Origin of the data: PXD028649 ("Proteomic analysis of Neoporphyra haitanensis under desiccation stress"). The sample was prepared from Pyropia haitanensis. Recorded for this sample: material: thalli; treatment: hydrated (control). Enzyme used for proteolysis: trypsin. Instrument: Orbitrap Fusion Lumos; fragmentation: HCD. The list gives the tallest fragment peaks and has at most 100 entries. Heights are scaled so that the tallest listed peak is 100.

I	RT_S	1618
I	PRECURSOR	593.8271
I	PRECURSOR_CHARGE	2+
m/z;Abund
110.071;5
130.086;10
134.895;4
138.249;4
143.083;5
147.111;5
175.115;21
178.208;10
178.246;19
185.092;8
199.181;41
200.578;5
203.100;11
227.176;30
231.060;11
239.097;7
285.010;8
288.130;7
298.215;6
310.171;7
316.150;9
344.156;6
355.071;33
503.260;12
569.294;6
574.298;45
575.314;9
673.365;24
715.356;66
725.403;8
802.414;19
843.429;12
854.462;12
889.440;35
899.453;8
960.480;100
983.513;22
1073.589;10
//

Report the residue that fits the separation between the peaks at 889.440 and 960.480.
Taking the difference yields 71.040, in agreement with alanine (A), residue mass 71.037.

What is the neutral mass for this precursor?
1185.640 Da, the result of (m/z minus 1.00728) times 2.

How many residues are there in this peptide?
Number of residues: 12.

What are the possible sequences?
#1 ILASEVAAAADR	confident, 99%

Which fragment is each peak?
int AA (143.083); a(2) (199.181); b(2) (227.176); b(3) (298.215); int SEV (316.150); y(3)-NH3 (344.156); y(5) (503.260); y(6) (574.298); y(7) (673.365); y(8) (802.414); y(9) (889.440); y(10) (960.480)

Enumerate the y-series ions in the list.
y5, y6, y7, y8, y9 and y10.

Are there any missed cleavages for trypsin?
No.

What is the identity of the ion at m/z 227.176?
At m/z 227.176 the ion is b(2), which denotes the first 2 residues (IL), charge 1+.

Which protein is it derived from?
Uncharacterized protein (I4F81_008459, A0ACC3C6Y7, Pyropia yezoensis), residues 201 to 212.